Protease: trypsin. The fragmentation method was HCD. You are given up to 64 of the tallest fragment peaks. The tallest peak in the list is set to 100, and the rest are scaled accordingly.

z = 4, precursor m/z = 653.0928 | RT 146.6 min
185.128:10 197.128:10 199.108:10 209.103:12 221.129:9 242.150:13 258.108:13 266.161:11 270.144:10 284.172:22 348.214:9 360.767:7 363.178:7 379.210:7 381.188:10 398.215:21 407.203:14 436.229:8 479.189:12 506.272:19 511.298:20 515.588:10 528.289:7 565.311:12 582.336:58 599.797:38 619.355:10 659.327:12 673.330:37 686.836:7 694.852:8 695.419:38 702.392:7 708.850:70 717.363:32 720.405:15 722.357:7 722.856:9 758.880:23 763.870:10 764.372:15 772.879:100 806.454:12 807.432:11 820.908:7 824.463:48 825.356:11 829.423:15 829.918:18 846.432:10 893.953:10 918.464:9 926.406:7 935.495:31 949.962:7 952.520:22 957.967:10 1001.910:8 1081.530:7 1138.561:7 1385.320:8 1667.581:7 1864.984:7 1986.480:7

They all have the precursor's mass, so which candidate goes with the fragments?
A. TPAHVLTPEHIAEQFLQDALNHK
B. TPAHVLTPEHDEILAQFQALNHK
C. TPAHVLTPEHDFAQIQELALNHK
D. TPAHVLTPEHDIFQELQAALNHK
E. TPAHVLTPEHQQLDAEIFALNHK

C (TPAHVLTPEHDFAQIQELALNHK). Matching b and y ions: 10 for A, 11 for B, 21 for C, 11 for D and 10 for E.

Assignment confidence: 99%
Marked peaks:
m/z 185.128: internal-LA
m/z 199.108: b2
m/z 209.103: internal-AH
m/z 242.150: a3
m/z 258.108: internal-QE
m/z 266.161: y2-H2O
m/z 270.144: b3
m/z 284.172: y2
m/z 348.214: y6^2
m/z 379.210: a4
m/z 381.188: y3-NH3
m/z 398.215: y3
m/z 407.203: b4
m/z 436.229: internal-ALNH
m/z 479.189: internal-PEHD
m/z 506.272: b5
m/z 511.298: y4
m/z 515.588: b14^3
m/z 565.311: y5-NH3
m/z 582.336: y5
m/z 599.797: b11^2
m/z 619.355: b6
m/z 673.330: b12^2
m/z 695.419: y6
m/z 702.392: b7-H2O
m/z 708.850: b13^2
m/z 720.405: b7
m/z 763.870: b14-H2O^2
m/z 764.372: b14-NH3^2
m/z 772.879: b14^2
m/z 806.454: y7-H2O
m/z 807.432: y7-NH3
m/z 820.908: b15-NH3^2
m/z 824.463: y7
m/z 829.423: b15^2
m/z 829.918: b15^2 M+1
m/z 935.495: y8-NH3
m/z 952.520: y8
m/z 957.967: b17^2